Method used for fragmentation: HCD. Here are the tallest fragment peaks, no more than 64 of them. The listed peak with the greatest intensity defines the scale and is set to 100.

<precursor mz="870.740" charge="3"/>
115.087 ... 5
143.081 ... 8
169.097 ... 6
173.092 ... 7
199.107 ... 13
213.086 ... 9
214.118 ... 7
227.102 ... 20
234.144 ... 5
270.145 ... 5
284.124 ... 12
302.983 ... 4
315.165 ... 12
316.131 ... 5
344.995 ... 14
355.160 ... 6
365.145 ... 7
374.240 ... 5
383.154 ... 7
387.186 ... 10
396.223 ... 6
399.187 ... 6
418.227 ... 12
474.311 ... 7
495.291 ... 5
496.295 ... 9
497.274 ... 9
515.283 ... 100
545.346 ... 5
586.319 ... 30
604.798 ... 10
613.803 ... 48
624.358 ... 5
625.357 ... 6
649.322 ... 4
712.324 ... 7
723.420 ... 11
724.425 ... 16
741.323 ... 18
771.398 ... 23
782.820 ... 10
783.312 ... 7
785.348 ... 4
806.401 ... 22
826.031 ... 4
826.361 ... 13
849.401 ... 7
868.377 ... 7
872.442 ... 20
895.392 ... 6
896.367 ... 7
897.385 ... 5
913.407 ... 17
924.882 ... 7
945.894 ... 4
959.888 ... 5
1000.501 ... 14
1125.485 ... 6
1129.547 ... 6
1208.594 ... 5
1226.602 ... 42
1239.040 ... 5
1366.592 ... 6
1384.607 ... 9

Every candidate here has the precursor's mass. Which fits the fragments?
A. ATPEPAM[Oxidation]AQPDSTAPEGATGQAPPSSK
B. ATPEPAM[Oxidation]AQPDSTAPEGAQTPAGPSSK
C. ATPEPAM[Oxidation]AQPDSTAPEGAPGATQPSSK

Candidate A, ATPEPAM[Oxidation]AQPDSTAPEGATGQAPPSSK.

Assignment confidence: very high
Annotation: 169.097 is int. PA | 173.092 is b2 | 199.107 is int. TP | 213.086 is int. PD | 227.102 is int. PE | 234.144 is y2 | 270.145 is b3 | 284.124 is int. PEG | 316.131 is int. PAM[Oxidation] | 355.160 is int. APEG | 399.187 is b4 | 418.227 is y4 | 497.274 is y5-H2O | 515.283 is y5 | 586.319 is y6 | 604.798 is y13-H2O++ | 613.803 is y13++ | 649.322 is y14++ | 771.398 is y8 | 785.348 is b8 | 849.401 is y18++ | 872.442 is y9 | 895.392 is b9-H2O | 913.407 is b9 | 1000.501 is y11 | 1125.485 is b11 | 1129.547 is y12 | 1208.594 is y13-H2O | 1226.602 is y13 | 1366.592 is b14-H2O | 1384.607 is b14